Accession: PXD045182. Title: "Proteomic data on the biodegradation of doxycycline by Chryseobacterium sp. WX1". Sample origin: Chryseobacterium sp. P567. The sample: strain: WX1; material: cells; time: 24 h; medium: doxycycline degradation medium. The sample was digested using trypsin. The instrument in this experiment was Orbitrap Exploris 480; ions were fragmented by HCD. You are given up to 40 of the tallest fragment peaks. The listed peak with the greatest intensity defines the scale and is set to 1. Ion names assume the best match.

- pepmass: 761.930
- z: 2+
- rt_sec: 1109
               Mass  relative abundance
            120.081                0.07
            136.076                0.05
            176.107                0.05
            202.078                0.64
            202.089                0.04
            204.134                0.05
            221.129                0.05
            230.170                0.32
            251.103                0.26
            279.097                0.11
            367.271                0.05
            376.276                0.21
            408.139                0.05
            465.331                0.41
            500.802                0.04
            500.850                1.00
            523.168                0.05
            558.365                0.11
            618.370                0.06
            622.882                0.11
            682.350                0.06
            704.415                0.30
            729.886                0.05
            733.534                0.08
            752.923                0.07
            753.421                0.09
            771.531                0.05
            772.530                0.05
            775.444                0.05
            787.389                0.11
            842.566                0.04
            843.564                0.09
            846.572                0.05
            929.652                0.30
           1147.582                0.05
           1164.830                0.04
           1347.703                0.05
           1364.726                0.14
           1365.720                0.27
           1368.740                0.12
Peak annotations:
  136.076 imm(Y)
  230.170 cleaved tag
  251.103 a2
  279.097 b2
  376.276 y1
  408.139 b3
  465.331 y4 2+
  500.850 y5 2+
  523.168 b4
  558.365 y6 2+
  622.882 y7 2+
  704.415 y8 2+
  733.534 y2
  752.923 precursor-H2O 2+
  753.421 precursor-NH3 2+
  929.652 y4
  1147.582 b8
Suggested sequence: DYEDAPVK[TMT6plex]K[TMT6plex] [near certain, 99%]
Modifications: a TMT 6/10/11-plex tag on K8 and a TMT 6/10/11-plex tag on K9; Calculated mass: 1521.8445 Da; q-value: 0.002; Observed mass: 1521.845 Da; Residues whose order the peaks leave open: P6-V7